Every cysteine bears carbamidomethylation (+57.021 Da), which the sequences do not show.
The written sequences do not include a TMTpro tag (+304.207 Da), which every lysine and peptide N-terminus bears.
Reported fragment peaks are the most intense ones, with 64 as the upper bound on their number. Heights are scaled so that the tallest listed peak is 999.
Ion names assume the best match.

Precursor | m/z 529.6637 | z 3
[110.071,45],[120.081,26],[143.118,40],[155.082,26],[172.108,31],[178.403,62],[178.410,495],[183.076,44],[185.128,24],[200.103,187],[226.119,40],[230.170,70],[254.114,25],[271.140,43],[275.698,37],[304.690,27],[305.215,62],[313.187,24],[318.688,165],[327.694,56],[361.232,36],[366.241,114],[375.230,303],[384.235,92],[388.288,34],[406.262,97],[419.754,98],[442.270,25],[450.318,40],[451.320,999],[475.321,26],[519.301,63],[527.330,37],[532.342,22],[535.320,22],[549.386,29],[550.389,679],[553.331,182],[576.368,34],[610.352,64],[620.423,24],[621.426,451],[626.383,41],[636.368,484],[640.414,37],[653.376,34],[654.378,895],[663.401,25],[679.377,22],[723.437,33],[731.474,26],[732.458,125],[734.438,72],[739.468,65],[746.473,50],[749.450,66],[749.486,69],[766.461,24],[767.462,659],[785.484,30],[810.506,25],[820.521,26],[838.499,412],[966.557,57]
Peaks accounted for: 451.320 y1, 550.389 y2, 275.698 y2^2, 621.426 y3, 749.486 y4, 820.521 y5, 406.262 b1, 553.331 b2, 654.378 b3, 767.462 b4, 838.499 b5, 966.557 b6, 731.474 y4-18, 732.458 y4-17, 535.320 b2-18, 636.368 b3-18, 749.450 b4-18, 626.383 a3, 739.468 a4, 810.506 a5, 172.108 int AQ-28, 185.128 int LA, 200.103 int AQ, 271.140 int AQA, 313.187 int LAQ, 120.081 immonium F, 305.215 intact tag
Sequence: TFTLAQAVK - 99%
Chemical formula: C61[13C]14H125N13[15N]4O19
Precursor error: +0.2 ppm
Matched intensity: 70%
Protein match: Probable helicase with zinc finger domain (HELZ, P42694)
Residues: 675-683

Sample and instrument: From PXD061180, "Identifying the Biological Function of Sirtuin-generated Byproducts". organism=Homo sapiens. Sample details: strain: HCT116; material: cell lysate; extract: soluble fraction after 48-58 °C heat gradient; multiplexed treatments: water control, O-acetyl-ADP-ribose, ADP-ribose, nicotinamide, NAD, AMP (1 mM each). The proteins underwent trypsin digestion. Which instrument and fragmentation? Orbitrap Fusion Lumos and HCD.